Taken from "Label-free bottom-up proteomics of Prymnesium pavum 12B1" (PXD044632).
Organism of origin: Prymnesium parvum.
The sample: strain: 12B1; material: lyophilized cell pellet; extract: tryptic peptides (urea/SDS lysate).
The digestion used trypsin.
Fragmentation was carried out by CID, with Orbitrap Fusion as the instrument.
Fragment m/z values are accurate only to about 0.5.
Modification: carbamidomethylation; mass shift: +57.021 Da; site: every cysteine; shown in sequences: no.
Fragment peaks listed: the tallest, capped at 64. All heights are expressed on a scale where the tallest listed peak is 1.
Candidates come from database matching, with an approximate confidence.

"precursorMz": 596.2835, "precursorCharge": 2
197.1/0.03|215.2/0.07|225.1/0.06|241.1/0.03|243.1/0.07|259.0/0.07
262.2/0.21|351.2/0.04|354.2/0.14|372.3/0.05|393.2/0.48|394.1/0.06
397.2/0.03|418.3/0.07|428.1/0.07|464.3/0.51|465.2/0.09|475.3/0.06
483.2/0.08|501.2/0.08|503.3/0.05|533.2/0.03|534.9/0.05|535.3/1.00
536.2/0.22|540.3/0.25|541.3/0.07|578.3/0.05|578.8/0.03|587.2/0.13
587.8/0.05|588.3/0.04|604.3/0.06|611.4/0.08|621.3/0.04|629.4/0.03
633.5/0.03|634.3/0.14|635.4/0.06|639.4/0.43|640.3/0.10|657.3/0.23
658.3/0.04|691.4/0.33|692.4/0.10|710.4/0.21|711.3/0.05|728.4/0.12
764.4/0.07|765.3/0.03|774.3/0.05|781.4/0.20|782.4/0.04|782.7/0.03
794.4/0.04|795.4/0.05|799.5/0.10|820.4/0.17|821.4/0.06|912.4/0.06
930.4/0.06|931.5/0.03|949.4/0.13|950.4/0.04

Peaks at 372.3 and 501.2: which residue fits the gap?
Taking the difference yields 128.9, in agreement with glutamate (E), residue mass 129.0.

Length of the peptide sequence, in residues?
Residues: 11.

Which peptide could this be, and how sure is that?
ELEEGVAAMSR - 99%

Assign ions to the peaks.
- a2, 215.2
- b2-H2O, 225.1
- b2, 243.1
- y2, 262.2
- b3-H2O, 354.2
- b3, 372.3
- y3, 393.2
- y3 isotope, 394.1
- y4, 464.3
- y4 isotope, 465.2
- y9++, 475.3
- b4-H2O, 483.2
- b4, 501.2
- y5, 535.3
- y5 isotope, 536.2
- b5-H2O, 540.3
- b5-H2O isotope, 541.3
- precursor-H2O++, 587.2
- a6, 629.4
- y6, 634.3
- y6 isotope, 635.4
- b6-H2O, 639.4
- b6-H2O isotope, 640.3
- b6, 657.3
- b6 isotope, 658.3
- y7, 691.4
- y7 isotope, 692.4
- b7-H2O, 710.4
- b7-H2O isotope, 711.3
- b7, 728.4
- b8-H2O, 781.4
- b8-H2O isotope, 782.4
- b8, 799.5
- y8, 820.4
- y8 isotope, 821.4
- b9-H2O, 912.4
- b9, 930.4
- y9, 949.4
- y9 isotope, 950.4